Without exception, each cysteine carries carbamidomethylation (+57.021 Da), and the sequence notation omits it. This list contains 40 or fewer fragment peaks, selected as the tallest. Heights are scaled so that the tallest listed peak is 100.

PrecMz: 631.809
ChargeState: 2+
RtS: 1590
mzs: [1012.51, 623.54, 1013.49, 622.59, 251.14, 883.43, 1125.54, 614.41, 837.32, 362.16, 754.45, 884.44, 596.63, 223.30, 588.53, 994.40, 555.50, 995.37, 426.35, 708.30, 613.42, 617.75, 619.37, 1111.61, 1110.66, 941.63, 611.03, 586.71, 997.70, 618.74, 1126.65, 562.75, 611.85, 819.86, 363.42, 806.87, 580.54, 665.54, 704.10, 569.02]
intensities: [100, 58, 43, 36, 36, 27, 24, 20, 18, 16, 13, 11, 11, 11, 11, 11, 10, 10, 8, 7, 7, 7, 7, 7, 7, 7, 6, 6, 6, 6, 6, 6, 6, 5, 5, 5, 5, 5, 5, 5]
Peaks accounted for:
1012.51 → y8
1013.49 → y8 isotope
622.59 → prec-H2O++
251.14 → b2
883.43 → y7
1125.54 → y9
837.32 → b7
362.16 → b3-H2O
754.45 → y6
884.44 → y7 isotope
223.30 → a2
994.40 → y8-H2O
555.50 → y4
426.35 → y3
708.30 → b6
1110.66 → b9
1126.65 → y9 isotope
Best candidate: HLEEAQECLK[+6.0201] [99%]
Formula: C46[13C]6H85N15O19S
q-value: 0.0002
Organism: Mus musculus
Measured neutral mass: 1261.603 Da

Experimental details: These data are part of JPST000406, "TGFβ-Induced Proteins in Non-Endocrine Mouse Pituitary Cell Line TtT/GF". Source species: Mus musculus. Sample details: strain: TtT/GF; material: cultured cells; silac mix: vehicle (light) and TGFβ (heavy); fraction: fraction 5. Protein cleavage by trypsin. MS/MS acquired on LTQ Orbitrap. Fragment tolerance: 0.5 m/z.